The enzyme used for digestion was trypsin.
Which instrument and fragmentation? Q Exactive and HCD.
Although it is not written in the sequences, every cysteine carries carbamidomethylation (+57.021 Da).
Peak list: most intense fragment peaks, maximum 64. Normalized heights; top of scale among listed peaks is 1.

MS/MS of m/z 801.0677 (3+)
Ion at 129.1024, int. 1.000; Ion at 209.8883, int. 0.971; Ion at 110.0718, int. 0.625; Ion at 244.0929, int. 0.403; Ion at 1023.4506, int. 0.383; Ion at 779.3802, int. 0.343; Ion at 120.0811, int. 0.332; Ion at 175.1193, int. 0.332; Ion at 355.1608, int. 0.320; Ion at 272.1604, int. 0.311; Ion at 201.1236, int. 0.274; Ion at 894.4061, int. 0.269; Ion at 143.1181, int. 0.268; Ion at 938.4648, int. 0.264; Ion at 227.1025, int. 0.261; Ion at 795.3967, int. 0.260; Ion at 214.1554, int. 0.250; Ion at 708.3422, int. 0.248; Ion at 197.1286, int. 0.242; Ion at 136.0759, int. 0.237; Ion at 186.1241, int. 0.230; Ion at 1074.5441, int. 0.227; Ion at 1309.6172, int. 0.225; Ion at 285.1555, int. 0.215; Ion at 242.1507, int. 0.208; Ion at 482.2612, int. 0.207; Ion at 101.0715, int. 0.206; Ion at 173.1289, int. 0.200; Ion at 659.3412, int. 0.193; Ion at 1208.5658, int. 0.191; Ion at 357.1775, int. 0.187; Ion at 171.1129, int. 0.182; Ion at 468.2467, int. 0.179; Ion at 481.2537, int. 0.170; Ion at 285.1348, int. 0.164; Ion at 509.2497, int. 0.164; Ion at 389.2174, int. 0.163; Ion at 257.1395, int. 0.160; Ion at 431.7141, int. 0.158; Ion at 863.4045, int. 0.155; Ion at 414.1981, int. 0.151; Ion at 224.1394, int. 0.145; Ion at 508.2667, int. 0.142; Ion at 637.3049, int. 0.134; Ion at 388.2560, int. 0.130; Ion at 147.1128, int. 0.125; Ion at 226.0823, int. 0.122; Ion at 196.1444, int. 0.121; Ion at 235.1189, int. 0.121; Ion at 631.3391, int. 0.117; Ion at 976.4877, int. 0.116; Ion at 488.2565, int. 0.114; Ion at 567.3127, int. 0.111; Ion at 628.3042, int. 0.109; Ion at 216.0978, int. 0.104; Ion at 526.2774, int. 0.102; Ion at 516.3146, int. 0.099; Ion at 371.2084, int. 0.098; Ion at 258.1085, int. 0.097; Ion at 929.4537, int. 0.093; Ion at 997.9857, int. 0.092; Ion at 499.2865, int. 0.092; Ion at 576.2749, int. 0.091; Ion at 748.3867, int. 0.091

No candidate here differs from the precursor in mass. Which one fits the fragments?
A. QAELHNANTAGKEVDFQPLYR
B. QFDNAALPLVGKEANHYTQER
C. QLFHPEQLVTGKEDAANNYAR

C = QLFHPEQLVTGKEDAANNYAR. b and y ions matched in the spectrum: 3 for A, 1 for B and 13 for C.

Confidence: 0.95
Peaks accounted for: y1 = 175.1193, y5 = 637.3049, y6 = 708.3422, y7 = 779.3802, y8 = 894.4061, y9 = 1023.4506, y10(2+) = 576.2749, y11 = 1208.5658, y12 = 1309.6172, y17(2+) = 938.4648, b2 = 242.1507, b3 = 389.2174, b4 = 526.2774, y17-H2O(2+) = 929.4537, y18-H2O(2+) = 997.9857, b2-H2O = 224.1394, b3-H2O = 371.2084, b4-H2O = 508.2667, b4-NH3 = 509.2497, b7-NH3 = 863.4045, b7-H2O(2+) = 431.7141, b8-NH3 = 976.4877, b8-H2O(2+) = 488.2565, a1 = 101.0715, a2 = 214.1554, precursor-NH3(3+) = 795.3967, int VT-CO = 173.1289, int GK = 186.1241, int VT = 201.1236, int PE = 227.1025, int HP = 235.1189, int FH-CO = 257.1395, int EQ = 258.1085, int FH = 285.1348, int PEQ = 355.1608, int PEQL = 468.2467, int PEQLV = 567.3127, Imm-H = 110.0718, Imm-F = 120.0811, Imm-Y = 136.0759